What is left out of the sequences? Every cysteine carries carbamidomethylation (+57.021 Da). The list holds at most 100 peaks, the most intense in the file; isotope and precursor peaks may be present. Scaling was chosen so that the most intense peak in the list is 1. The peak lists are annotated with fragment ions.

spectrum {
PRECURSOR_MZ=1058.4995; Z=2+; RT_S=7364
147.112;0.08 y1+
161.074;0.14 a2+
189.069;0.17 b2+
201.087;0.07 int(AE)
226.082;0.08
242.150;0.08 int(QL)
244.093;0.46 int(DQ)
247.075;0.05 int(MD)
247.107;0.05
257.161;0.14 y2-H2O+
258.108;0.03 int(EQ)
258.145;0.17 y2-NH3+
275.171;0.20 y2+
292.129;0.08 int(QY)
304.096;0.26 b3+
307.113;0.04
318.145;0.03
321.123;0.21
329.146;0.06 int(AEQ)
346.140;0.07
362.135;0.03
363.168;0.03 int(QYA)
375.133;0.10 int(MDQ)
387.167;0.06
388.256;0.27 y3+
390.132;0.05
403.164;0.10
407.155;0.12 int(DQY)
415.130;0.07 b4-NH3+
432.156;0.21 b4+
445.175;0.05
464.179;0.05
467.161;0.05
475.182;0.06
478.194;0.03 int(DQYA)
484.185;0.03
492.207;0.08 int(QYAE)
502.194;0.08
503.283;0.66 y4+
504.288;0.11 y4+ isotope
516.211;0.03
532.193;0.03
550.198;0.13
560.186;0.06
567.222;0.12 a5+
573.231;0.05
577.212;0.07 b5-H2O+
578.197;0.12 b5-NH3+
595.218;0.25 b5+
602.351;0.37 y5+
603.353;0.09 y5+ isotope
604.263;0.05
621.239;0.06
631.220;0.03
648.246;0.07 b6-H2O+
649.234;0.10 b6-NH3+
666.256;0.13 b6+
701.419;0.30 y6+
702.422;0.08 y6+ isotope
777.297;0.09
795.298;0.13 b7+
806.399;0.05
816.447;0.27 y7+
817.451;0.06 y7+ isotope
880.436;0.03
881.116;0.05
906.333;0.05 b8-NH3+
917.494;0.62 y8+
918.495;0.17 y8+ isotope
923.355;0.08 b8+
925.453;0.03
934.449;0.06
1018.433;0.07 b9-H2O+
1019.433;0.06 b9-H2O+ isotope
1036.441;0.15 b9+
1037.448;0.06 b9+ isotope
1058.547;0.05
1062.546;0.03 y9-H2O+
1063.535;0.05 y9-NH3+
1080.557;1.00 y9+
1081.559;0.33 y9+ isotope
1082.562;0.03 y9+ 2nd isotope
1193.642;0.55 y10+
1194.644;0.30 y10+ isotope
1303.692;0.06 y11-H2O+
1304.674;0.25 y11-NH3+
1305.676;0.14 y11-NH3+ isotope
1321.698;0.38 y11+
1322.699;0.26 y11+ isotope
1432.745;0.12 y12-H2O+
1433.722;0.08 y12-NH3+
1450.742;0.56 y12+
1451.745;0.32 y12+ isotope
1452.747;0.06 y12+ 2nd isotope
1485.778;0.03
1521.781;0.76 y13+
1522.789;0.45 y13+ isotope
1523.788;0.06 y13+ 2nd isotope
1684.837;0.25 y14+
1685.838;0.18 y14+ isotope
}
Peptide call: GMDQYAEQLYTDVVDLQK - confident
Molecular formula: C92H142N22O33S
Theoretical neutral mass: 2114.9830 Da
Share of listed intensity explained: 88%
Backbone bonds with an ion: 16 of 17
Source protein: Iron uptake system component EfeO (efeO, P0AB24)

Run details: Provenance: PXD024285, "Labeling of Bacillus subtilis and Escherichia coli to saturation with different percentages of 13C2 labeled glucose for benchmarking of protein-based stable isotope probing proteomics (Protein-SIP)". Species listed for the study: Escherichia coli and Bacillus subtilis subsp. subtilis 6051-HGW. The sample: strain: K12; material: cells; medium: M9 minimal medium with glucose; treatment: glucose-2-13C labeling; dose: 0% 13C2 glucose (natural abundance). Digestion was done with trypsin. Measured on Q Exactive Plus (HCD).